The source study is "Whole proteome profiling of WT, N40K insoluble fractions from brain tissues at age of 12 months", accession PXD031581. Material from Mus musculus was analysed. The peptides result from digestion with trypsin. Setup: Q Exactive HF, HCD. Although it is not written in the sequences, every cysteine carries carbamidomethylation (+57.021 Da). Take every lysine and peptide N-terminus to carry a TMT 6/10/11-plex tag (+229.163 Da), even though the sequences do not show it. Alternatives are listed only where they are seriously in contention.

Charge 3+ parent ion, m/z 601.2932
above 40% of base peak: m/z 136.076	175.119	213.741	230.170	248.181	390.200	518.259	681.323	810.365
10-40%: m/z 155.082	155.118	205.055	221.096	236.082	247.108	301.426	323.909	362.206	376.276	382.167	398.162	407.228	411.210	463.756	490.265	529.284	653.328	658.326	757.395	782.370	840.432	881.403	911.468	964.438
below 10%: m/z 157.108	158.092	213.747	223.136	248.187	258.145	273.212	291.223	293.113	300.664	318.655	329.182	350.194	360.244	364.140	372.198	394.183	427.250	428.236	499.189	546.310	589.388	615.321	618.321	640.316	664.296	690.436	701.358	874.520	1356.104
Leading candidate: CQYEAM[Oxidation]VETNRR, probability 0.90
Modified residues: oxidation on M6
Error: +7.1 ppm
Share of listed intensity explained: 60%
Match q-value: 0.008
Observed mass: 1800.858 Da
Residues the ladder does not order: M6-E8, N10-R11
Fragment matches:
* 136.08 = imm(Y)
* 157.11 = y1-H2O
* 158.09 = y1-NH3
* 175.12 = y1
* 223.14 = y3^2
* 230.17 = cleaved tag
* 293.11 = internal-YE
* 362.21 = a1
* 372.20 = internal-TNR
* 390.20 = b1
* 427.25 = y3-H2O
* 428.24 = y3-NH3
* 490.27 = a2
* 518.26 = b2
* 529.28 = y4-NH3
* 546.31 = y4
* 653.33 = a3
* 658.33 = y5-NH3
* 664.30 = b3-NH3
* 681.32 = b3
* 757.40 = y6-NH3
* 782.37 = a4
* 810.37 = b4
* 881.40 = b5
* 964.44 = b6-CH4SO